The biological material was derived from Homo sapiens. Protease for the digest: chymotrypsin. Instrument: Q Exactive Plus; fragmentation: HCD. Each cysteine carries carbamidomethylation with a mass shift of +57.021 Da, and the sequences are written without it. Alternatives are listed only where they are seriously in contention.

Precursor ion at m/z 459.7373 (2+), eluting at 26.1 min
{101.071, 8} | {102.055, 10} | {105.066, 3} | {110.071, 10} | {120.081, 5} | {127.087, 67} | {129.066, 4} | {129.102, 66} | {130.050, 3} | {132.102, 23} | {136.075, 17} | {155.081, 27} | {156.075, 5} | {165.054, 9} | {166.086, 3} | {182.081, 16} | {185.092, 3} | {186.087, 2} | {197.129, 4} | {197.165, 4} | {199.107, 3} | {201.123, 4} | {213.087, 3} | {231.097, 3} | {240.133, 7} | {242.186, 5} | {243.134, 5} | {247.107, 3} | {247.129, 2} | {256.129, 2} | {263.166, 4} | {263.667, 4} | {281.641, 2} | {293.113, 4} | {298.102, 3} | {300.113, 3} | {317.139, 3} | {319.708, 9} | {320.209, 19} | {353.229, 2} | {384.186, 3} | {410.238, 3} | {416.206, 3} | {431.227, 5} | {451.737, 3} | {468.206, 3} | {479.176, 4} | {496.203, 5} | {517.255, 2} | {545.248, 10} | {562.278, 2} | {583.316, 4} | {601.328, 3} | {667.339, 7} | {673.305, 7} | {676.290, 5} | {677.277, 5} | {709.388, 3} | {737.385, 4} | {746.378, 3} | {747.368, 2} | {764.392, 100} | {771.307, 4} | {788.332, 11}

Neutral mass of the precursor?
917.460 Da, i.e. (m/z − 1.00728) × 2.

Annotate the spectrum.
E immonium 102.06, a2+ 127.09, Y immonium 136.08, b2+ 155.08, y1+ 182.08, internal PV 197.13, internal TE-H2O 213.09, internal TE 231.10, y2-H2O+ 293.11, internal PVR 353.23, y7++ 431.23, internal PVRTE 583.32, y5+ 667.34, y6-H2O+ 746.38, y6-NH3+ 747.37, y6+ 764.39

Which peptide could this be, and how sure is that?
GPPVRTEY
Estimated probability: 99%
Alternatives: none found

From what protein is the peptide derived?
Serine/arginine-rich splicing factor 6 (SRSF6, Q13247), residues 103 to 110.

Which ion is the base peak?
The ion at m/z 764.392 is y6+, corresponding to the last 6 residues (PVRTEY), charge 1+.

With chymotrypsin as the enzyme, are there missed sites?
Missed sites: 0.